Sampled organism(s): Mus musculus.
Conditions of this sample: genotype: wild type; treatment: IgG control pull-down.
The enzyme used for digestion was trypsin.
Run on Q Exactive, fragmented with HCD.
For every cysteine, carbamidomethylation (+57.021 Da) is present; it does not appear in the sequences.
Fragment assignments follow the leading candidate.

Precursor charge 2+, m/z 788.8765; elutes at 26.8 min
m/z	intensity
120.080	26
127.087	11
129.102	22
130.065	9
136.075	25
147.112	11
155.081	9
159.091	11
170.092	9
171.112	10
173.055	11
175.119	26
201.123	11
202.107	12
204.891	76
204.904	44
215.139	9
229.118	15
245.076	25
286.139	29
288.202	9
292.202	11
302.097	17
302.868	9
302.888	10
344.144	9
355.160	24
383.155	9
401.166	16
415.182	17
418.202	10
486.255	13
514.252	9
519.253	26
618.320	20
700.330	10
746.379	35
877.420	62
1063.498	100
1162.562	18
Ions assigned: 175.119 (y1 +R); 418.202 (y4 +GGE); 519.253 (y5 +T); 618.320 (y6 +V); 746.379 (y7 +Q); 877.420 (y8 +M); 1063.498 (y9 +W); 1162.562 (y10 +V); 171.112 (b2 +LG); 286.139 (b3 +D); 415.182 (b4 +E); 514.252 (b5 +V); 700.330 (b6 +W); 486.255 (a5); 173.055 (int(GD)); 201.123 (int(VT)); 229.118 (int(EV)); 245.076 (int(DE)); 302.097 (int(GDE)); 344.144 (int(DEV)); 401.166 (int(GDEV)); 159.091 (immonium W)
Matches: {"LGDEVWMQVTGGER": "99%"}
Modifications: none
Elemental formula: C67H105N19O23S
Precursor mass error: +2.1 ppm
Intensity explained: 60%
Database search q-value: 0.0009
Measured neutral mass: 1575.738 Da
Order taken from the database: L1-G2, G11-E13